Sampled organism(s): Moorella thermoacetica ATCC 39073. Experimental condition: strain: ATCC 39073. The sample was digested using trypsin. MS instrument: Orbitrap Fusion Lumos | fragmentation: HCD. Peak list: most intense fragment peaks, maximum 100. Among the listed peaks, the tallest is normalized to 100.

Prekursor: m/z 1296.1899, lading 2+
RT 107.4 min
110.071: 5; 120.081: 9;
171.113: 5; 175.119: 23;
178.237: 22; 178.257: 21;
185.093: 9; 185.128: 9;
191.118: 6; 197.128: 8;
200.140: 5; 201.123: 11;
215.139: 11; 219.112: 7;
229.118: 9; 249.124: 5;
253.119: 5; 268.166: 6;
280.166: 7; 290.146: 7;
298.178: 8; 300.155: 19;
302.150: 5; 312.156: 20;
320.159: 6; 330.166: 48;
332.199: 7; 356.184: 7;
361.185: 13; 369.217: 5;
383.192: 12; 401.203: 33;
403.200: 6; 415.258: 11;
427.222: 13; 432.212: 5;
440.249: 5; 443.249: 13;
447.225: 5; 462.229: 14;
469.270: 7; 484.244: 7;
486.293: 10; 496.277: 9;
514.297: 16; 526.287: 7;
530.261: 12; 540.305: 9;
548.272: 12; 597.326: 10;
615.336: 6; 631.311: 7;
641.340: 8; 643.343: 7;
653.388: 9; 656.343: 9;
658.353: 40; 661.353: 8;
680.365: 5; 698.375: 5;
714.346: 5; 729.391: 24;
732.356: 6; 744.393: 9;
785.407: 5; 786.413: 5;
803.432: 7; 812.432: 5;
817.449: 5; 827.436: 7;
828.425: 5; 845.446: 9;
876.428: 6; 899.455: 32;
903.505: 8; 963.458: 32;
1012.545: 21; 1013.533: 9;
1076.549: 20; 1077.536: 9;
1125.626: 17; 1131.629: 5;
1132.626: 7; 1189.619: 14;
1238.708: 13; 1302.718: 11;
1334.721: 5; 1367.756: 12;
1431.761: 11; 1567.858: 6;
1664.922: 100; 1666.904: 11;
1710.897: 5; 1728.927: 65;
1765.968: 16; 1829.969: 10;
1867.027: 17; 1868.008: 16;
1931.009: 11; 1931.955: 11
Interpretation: LTDLAFTTPSLELLLSM[+15.9949]APVTADR, near certain, 99%
PTMs: oxidation on M17
Elemental formula: C115H191N27O38S
Precursor error: +3.4 ppm
Explained intensity: 70%
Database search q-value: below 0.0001
Observed mass: 2590.365 Da
Order not fixed by the main ion series: L1-T2, P9-L11, P19-V20
Annotated peaks: 120.08: immonium F; 175.12: y1; 197.13: b2-H2O; 215.14: b2; 268.17: APV internal; 280.17: PSL-H2O internal; 290.15: y2; 298.18: PSL internal; 300.16: DLA internal; 302.15: AFT-H2O internal; 312.16: b3-H2O; 320.16: AFT internal; 330.17: b3; 332.20: LAF internal; 361.19: y3; 401.20: TDLA internal; 415.26: a4; 427.22: PSLE internal; 443.25: b4; 447.23: DLAF internal; 462.23: y4; 484.24: PVTAD internal; 486.29: a5; 496.28: b5-H2O; 514.30: b5; 540.31: PSLEL internal; 643.34: b6-H2O; 653.39: PSLELL internal; 658.35: y6; 661.35: b6; 729.39: y7; 744.39: b7-H2O; 812.43: y8-CH4SO; 845.45: b8-H2O; 876.43: y8; 899.46: y9-CH4SO; 963.46: y9; 1012.55: y10-CH4SO; 1076.55: y10; 1125.63: y11-CH4SO; 1189.62: y11; 1238.71: y12-CH4SO; 1302.72: y12; 1367.76: y13-CH4SO; 1431.76: y13; 1664.92: y16-CH4SO; 1710.90: y16-H2O; 1728.93: y16; 1765.97: y17-CH4SO; 1829.97: y17; 1867.03: y18-CH4SO; 1931.01: y18